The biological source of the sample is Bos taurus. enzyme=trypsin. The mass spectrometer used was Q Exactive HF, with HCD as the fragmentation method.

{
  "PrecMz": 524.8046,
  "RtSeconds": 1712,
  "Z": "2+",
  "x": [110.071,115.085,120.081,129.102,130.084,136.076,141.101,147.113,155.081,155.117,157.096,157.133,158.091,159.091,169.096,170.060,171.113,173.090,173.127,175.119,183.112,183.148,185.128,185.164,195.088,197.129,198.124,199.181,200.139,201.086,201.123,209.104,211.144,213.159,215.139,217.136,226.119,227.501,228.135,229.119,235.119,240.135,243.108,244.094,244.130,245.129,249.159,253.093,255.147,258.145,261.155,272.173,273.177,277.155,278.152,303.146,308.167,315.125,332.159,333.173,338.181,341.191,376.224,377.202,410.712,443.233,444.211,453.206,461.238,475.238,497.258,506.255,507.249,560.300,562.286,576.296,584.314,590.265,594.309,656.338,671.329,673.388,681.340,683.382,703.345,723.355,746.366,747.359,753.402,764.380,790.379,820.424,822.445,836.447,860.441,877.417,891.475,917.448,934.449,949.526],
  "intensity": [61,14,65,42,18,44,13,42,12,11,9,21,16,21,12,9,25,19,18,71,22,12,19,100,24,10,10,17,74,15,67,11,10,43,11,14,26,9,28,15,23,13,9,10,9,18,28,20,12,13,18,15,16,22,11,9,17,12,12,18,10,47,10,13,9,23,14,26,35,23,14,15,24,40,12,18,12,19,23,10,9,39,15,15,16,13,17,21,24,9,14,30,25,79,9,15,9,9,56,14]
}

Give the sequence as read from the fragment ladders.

Converting the precursor at m/z 524.8046 (2+) to neutral mass gives 1047.595 Da.

y fragments, read from the C-terminus, starting with one water and one proton (19.018):
y1 147.113: +128.095 = K
y? 333.173: +186.060 = a gap consistent with W, or A + D, or E + G
y? 461.238: +128.065 = Q
y? 560.300: +99.062 = V
y? 673.388: +113.088 = L/I
y? 836.447: +163.059 = Y
y? 949.526: +113.079 = L/I
Interval from the last y ion to the full peptide (MH+): 99.08 = V

b ions, from the N-terminus, starting at a proton (1.007):
b2 213.159: +212.152 = a gap consistent with L/I + V
b3 376.224: +163.065 = Y

Result: VLYLVQ[186.060]K, incomplete where a mass is shown. Each L may be isoleucine.

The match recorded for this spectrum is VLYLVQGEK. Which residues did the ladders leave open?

GE accounts for the 186.060 gap (calc. 186.064).
The whole peptide comes to 1047.596 Da, against 1047.595 measured.

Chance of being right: 99%
Ion assignments:
a2 185.164
y7 836.447
immonium Y 136.076
b2 213.159
y1-H2O 129.102
y1 147.113
y5 560.300
y6 673.388
y4 461.238
y4-H2O 443.233
y3 333.173
y1-NH3 130.084
y4-NH3 444.211
y8 949.526
y2-H2O 258.145
b3 376.224
Probably co-isolated: GHLLYVPLSPGQHR (3+), giving y1 175.119, b2 195.088, y4 497.258, b5 584.314, y5 594.309, y6 681.340, b6 683.382, y8 891.475